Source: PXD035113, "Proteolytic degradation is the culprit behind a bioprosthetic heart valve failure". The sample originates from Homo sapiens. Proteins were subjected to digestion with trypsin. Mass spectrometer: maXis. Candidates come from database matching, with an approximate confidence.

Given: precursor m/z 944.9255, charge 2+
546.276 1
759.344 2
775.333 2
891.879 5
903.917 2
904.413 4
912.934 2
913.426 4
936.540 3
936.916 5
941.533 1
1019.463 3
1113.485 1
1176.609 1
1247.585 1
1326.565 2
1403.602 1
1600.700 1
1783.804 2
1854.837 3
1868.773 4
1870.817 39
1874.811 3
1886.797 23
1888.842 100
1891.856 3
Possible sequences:
  QQTHM(+15.99)LDVMQDHFSR, probability 60%
Measured neutral mass: 1887.836 Da
Labelled peaks:
1888.842 parent+
1019.463 y8+
1326.565 b11-NH3+
1247.585 y10+
546.276 y4+